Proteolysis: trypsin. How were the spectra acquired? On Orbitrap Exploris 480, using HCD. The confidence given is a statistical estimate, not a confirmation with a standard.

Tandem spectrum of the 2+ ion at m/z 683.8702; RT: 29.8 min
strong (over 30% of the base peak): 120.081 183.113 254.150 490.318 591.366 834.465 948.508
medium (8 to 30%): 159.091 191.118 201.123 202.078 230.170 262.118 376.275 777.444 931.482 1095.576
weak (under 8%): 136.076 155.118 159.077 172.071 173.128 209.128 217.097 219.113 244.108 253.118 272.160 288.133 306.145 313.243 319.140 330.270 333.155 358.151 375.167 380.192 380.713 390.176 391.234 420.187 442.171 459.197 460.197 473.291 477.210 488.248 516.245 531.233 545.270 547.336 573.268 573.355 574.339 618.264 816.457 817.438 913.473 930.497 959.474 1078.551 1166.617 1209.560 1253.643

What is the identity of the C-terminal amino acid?
Lysine [K].

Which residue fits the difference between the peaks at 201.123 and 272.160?
Between the peaks lies a gap of 71.037, matching alanine (A), for which the residue mass is 71.037.

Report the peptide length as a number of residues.
10 residues.

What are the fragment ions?
imm. F (120.081); int. SA (159.077); imm. W (159.091); int. NG (172.071); a2 (173.128); b2-H2O (183.113); int. AF-CO (191.118); b2 (201.123); int. AF (219.113); intact tag (230.170); int. GW (244.108); b3-H2O (254.150); int. FN (262.118); b3 (272.160); int. WT (288.133); int. SAF (306.145); int. FNG (319.140); int. AFN (333.155); int. NGW (358.151); y1 (376.275); int. AFNG (390.176); int. SAFN (420.187); int. NGWT (459.197); y2-NH3 (473.291); y2 (490.318); b5-NH3 (516.245); b6-NH3 (573.268); y3-H2O (573.355); y3-NH3 (574.339); y3 (591.366); y4 (777.444); y5-H2O (816.457); y5-NH3 (817.438); y5 (834.465); y6-H2O (930.497); y6-NH3 (931.482); y6 (948.508); y7-NH3 (1078.551); y7 (1095.576); y8 (1166.617); y9 (1253.643)

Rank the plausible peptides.
  ISAFNGWTNK[TMT6plex] [99%]

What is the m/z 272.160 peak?
Identity of m/z 272.160: b3 - the first 3 residues (ISA), charge 1+.

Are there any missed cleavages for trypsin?
There are none.